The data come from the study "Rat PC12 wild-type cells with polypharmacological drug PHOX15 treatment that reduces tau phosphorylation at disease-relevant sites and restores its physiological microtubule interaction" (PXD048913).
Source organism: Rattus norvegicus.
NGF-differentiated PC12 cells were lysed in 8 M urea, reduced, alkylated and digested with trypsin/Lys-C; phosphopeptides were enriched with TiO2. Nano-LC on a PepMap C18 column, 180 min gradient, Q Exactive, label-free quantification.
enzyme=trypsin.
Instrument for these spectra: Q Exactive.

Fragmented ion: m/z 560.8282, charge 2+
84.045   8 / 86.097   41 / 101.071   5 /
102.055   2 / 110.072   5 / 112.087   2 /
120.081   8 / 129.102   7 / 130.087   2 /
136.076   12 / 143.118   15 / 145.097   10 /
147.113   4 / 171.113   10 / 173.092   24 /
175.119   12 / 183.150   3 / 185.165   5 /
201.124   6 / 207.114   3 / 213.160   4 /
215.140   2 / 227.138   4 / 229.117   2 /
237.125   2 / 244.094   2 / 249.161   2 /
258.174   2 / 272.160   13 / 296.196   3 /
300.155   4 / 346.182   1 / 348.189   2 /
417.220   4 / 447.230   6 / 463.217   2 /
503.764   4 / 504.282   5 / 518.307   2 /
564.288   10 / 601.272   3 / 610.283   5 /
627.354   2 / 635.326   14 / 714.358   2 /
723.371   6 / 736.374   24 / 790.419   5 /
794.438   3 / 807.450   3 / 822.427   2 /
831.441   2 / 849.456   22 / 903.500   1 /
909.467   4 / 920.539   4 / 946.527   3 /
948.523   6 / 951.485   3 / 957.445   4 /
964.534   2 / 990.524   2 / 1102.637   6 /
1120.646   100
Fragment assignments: 175.119 (y1); 258.174 (y4++); 807.450 (y6); 920.539 (y7); 504.282 (y8++); 201.124 (b2); 790.419 (b7); 946.527 (b8); 627.354 (y5-NH3); 903.500 (y7-NH3); 990.524 (y8-NH3); 296.196 (b3-H2O); 1120.646 (precursor); 84.045 (imm(E-H2O)); 86.097 (imm(L/I)); 102.055 (imm(E)); 112.087 (imm(R-NH3)); 136.076 (imm(Y))
Best match: LSIYEALRR [secure, 99%]
Modifications: none
Chemical formula: C50H85N15O14
Error: +1.6 ppm
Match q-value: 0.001
Order not shown by the fragments: Y4-E5, A6-L7
Likely also present: TAVLTAFANGR/2 at m/z 560.81, with 173.092 (b2); 272.160 (b3); 346.182 (y3); 417.220 (y4); 564.288 (y5); 635.326 (y6); 736.374 (y7); 849.456 (y8); 948.523 (y9)